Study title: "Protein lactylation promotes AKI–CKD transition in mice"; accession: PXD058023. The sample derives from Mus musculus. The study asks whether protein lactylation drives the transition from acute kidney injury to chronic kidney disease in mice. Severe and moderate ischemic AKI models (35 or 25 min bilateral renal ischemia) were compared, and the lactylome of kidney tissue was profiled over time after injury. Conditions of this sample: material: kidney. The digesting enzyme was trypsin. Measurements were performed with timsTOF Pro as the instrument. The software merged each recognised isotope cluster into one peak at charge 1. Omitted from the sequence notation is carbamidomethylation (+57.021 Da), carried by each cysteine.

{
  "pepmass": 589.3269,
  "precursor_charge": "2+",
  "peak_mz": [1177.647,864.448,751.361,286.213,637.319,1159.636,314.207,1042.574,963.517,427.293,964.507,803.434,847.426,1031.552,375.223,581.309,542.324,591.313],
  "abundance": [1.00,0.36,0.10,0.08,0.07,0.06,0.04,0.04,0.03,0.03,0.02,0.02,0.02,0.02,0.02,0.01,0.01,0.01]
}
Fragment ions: 375.223 = y3, 637.319 = y5, 751.361 = y6, 864.448 = y7, 963.517 = y8, 314.207 = b2, 427.293 = b3, 803.434 = b6, 1031.552 = b8, 847.426 = y7-NH3, 286.213 = a2, 1177.647 = precursor
Sequence: K(+86.04)VINDFVEK
Probability: 90%
Mods: hydroxyisobutyrylation on K1 | Chemical formula: C54H88N12O17 | Error: +0.2 ppm | Share of listed intensity explained: 92% | Bonds covered: 6 of 8 | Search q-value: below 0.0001 | Order not fixed by the main ion series: D5-F6, V7-E8